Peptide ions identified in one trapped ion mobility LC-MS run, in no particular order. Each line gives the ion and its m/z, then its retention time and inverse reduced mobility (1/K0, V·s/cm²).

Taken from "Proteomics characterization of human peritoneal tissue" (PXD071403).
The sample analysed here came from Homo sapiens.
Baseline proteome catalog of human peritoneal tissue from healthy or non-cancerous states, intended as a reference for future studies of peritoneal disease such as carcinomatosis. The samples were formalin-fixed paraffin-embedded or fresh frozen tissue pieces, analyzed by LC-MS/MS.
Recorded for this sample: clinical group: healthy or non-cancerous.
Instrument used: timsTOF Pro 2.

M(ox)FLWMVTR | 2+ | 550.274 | 30.8 min | 0.860
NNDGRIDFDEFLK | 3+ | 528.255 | 28.7 min | 0.759
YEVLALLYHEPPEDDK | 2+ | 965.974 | 30.1 min | 1.128
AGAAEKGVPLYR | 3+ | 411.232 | 9.5 min | 0.719
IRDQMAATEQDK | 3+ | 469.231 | 6.2 min | 0.721
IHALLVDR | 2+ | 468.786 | 11.8 min | 0.813
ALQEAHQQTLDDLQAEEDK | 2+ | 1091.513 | 16.0 min | 1.159
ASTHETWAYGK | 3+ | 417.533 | 9.0 min | 0.745
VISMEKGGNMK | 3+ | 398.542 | 7.3 min | 0.741
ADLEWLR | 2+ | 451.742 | 24.8 min | 0.796
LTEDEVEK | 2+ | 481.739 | 7.3 min | 0.808
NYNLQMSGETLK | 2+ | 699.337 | 18.8 min | 0.954
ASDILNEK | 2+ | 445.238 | 9.3 min | 0.777
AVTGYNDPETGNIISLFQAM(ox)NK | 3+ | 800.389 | 33.5 min | 1.015
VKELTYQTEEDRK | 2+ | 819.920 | 7.2 min | 1.024
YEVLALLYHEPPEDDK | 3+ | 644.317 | 30.2 min | 0.847
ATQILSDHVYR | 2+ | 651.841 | 12.4 min | 0.921
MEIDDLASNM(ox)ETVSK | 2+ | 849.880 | 19.5 min | 1.031
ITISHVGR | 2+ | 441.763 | 7.8 min | 0.802
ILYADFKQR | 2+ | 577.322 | 13.9 min | 0.917
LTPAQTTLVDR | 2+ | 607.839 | 13.4 min | 0.897
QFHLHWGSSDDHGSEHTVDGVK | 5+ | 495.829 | 14.0 min | 0.865
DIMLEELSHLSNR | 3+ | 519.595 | 30.7 min | 0.761
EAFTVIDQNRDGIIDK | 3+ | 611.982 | 21.1 min | 0.824
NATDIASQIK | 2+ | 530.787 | 13.3 min | 0.835
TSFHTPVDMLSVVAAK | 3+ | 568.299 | 29.6 min | 0.827
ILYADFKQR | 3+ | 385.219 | 13.9 min | 0.725
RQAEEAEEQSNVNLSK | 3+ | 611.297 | 7.7 min | 0.859
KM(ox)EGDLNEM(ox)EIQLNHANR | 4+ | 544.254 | 11.2 min | 0.802
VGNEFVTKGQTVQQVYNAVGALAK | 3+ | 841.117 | 31.6 min | 0.954
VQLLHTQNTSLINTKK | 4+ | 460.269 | 13.2 min | 0.792
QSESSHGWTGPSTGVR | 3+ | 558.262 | 9.7 min | 0.818
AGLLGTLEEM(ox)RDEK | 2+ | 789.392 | 19.8 min | 1.064
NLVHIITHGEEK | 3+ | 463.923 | 12.3 min | 0.745
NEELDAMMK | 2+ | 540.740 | 17.6 min | 0.863
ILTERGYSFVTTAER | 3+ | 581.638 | 19.5 min | 0.782
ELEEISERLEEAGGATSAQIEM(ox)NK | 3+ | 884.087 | 28.5 min | 1.093
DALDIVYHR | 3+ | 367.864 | 19.3 min | 0.697
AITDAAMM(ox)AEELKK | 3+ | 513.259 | 15.6 min | 0.782
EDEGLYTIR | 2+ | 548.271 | 16.7 min | 0.843
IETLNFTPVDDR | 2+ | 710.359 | 23.8 min | 0.972
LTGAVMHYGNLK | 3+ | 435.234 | 13.9 min | 0.776
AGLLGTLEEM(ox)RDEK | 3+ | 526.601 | 19.8 min | 0.782
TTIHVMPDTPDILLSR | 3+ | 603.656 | 27.6 min | 0.832
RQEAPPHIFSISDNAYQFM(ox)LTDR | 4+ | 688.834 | 28.1 min | 0.877
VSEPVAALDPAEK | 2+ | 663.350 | 17.4 min | 0.928
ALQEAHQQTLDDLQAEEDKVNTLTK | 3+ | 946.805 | 24.7 min | 1.072
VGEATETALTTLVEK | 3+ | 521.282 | 26.4 min | 0.825
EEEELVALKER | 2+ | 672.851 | 14.0 min | 0.956
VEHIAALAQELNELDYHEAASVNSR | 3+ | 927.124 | 29.7 min | 1.036
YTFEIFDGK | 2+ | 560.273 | 28.9 min | 0.851
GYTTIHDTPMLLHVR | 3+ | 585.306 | 19.4 min | 0.854
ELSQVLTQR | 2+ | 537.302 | 15.3 min | 0.844